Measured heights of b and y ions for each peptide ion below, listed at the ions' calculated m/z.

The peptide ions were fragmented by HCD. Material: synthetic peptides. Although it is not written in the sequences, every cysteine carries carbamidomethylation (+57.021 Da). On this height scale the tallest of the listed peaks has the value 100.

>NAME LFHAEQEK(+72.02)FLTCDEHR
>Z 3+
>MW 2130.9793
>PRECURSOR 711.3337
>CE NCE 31
# Ion m/z	height	Ion
175.119	100.0	y1
261.160	13.0	b2
398.219	60.5	b3
428.203	28.0	b7++
441.220	57.1	y3
469.256	14.0	b4
528.261	33.9	b8++
556.247	28.5	y4
598.298	42.9	b5
601.796	9.0	b9++
639.301	3.9	y9++
708.862	3.5	b11++
716.278	12.3	y5
726.357	20.1	b6
832.373	5.3	y12++
855.400	31.9	b7
867.891	3.6	y13++
910.912	5.7	b14++
930.410	4.0	y7
1009.955	7.7	y15++
1055.516	62.6	b8
1202.584	7.6	b9
1315.668	0.9	b10
//

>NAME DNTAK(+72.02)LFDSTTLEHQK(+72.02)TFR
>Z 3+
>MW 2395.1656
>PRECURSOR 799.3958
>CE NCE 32
# Ion m/z	height	Ion
175.119	25.5	y1
230.077	68.9	b2
312.179	0.7	y4++
322.187	7.8	y2
331.125	44.7	b3
402.162	19.3	b4
423.235	14.9	y3
444.738	14.3	y6++
509.259	1.1	y7++
565.801	3.9	y8++
602.278	12.0	b5
616.325	9.7	y9++
623.351	20.8	y4
633.796	0.7	b11++
666.849	4.7	y10++
710.365	43.7	y11++
715.362	7.5	b6
751.410	35.0	y5
767.878	43.1	y12++
823.389	8.8	b14++
841.413	100.0	y13++
887.418	1.0	b15++
888.469	49.8	y6
897.955	88.0	y14++
977.457	0.2	b8
987.476	0.6	b16++
998.013	50.8	y15++
1017.511	44.4	y7
1033.531	19.9	y16++
1084.055	2.7	y17++
1130.595	19.6	y8
1165.537	0.4	b10
1231.643	12.2	y9
1332.691	7.4	y10
1419.723	9.9	y11
1508.712	0.4	b13
1534.750	10.4	y12
1645.770	0.1	b14
1681.818	5.8	y13
1794.902	0.1	y14
//

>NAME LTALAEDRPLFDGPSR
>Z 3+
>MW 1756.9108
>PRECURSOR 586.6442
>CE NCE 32
# Ion m/z	height	Ion
175.119	17.3	y1
215.139	25.9	b2
262.151	0.6	y2
286.176	10.5	b3
359.204	2.4	y3
416.225	66.6	y4
470.297	2.7	b5
522.783	14.6	y9++
531.252	5.5	y5
580.296	11.2	y10++
614.340	0.2	b11++
644.818	19.2	y11++
671.854	0.4	b12++
678.321	0.9	y6
680.336	57.4	y12++
736.878	27.1	y13++
772.397	100.0	y14++
791.405	1.1	y7
822.921	28.6	y15++
870.468	0.9	b8
888.457	4.6	y8
1044.558	0.2	y9
1080.605	0.4	b10
1472.749	0.7	y13
//

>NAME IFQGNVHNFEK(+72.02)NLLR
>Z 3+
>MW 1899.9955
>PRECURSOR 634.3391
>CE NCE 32
# Ion m/z	height	Ion
175.119	61.0	y1
261.160	58.6	b2
288.203	23.0	y2
358.227	2.5	y5++
389.218	8.7	b3
401.287	14.8	y3
446.240	0.9	b4
496.282	2.1	y7++
515.330	29.4	y4
553.304	1.0	y8++
560.283	0.6	b5
621.833	62.5	y9++
659.351	0.6	b6
671.367	17.1	y10++
715.446	31.6	y5
728.389	11.1	y11++
750.865	1.0	b12++
756.900	99.8	y12++
807.407	1.2	b13++
820.929	30.3	y13++
844.489	28.9	y6
863.949	1.1	b14++
894.463	100.0	y14++
991.557	49.4	y7
1057.521	1.0	b9
1105.600	92.2	y8
1242.659	56.2	y9
1341.727	5.6	y10
1455.770	1.3	y11
1500.723	0.4	b12
1512.792	5.0	y12
1613.807	0.9	b13
//

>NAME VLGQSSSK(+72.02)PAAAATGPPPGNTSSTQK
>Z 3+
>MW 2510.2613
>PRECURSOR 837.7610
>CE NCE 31
# Ion m/z	height	Ion
147.113	16.6	y1
213.160	18.0	b2
275.171	4.1	y2
376.219	2.0	y3
383.190	1.1	y7++
398.240	14.3	b4
430.230	0.8	b8++
460.228	18.2	y9++
463.251	3.9	y4
478.756	6.8	b9++
485.272	8.9	b5
508.754	68.7	y10++
514.275	19.8	b10++
549.793	45.7	b11++
550.283	15.9	y5
557.280	100.0	y11++
572.304	1.1	b6
585.312	19.2	b12++
585.791	15.7	y12++
636.315	3.0	y13++
651.331	13.7	y6
671.833	1.7	y14++
699.865	2.7	b15++
707.352	1.4	y15++
765.374	3.5	y7
822.395	6.7	y8
826.916	14.9	y18++
845.444	1.3	b18++
859.452	20.4	b8
919.448	46.1	y9
956.505	0.8	b9
1016.501	46.7	y10
1027.542	12.8	b10
1098.579	16.5	b11
1113.553	72.6	y11
1170.575	55.6	y12
1240.653	2.7	b13
1271.623	9.0	y13
1342.660	2.6	y14
1398.722	2.1	b15
1413.697	5.9	y15
//

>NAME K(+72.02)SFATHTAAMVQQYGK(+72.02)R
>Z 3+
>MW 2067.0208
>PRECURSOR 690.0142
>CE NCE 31
# Ion m/z	height	Ion
175.119	54.2	y1
216.632	0.3	y3++
218.116	0.7	b3++
288.155	22.6	b2
298.164	14.3	y4++
362.193	1.5	y5++
372.687	6.4	b6++
423.211	33.0	b7++
426.222	5.7	y6++
432.257	65.0	y3
435.224	11.8	b3
458.730	39.3	b8++
475.756	1.8	y7++
494.248	64.2	b9++
559.769	14.4	b10++
576.795	0.3	y9++
595.320	73.7	y4
607.309	5.2	b5
609.303	6.0	b11++
612.314	0.4	y10++
673.332	32.4	b12++
723.378	93.1	y5
731.367	5.1	y12++
737.361	6.9	b13++
744.367	4.6	b6
781.891	5.7	y13++
845.415	4.9	b7
847.404	1.8	b15++
851.437	100.0	y6
890.944	7.8	y15++
916.452	16.2	b8
934.460	9.3	y16++
947.462	1.8	b16++
950.505	47.3	y7
987.489	61.0	b9
1081.546	13.6	y8
1118.530	37.9	b10
1152.583	14.9	y9
1217.598	15.6	b11
1223.620	13.5	y10
1324.668	1.3	y11
1345.657	6.0	b12
1461.727	1.8	y12
//

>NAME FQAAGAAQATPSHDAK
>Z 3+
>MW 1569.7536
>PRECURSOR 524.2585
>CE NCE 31
# Ion m/z	height	Ion
147.113	56.0	y1
218.150	39.2	y2
276.134	99.0	b2
279.138	9.5	y5++
327.664	16.0	y6++
333.177	13.7	y3
347.171	27.6	b3
378.188	8.4	y7++
418.208	22.2	b4
470.236	42.5	y4
475.230	9.9	b5
477.736	2.3	y9++
513.254	22.6	y10++
546.267	30.7	b6
548.773	1.9	y11++
557.268	14.3	y5
577.283	16.1	y12++
612.802	15.5	y13++
617.304	24.9	b7
648.321	14.9	y14++
654.321	100.0	y6
712.350	1.3	y15++
755.368	53.4	y7
816.400	2.7	b9
826.405	55.0	y8
954.464	13.6	y9
1025.501	8.2	y10
1096.538	1.7	y11
1153.560	8.7	y12
//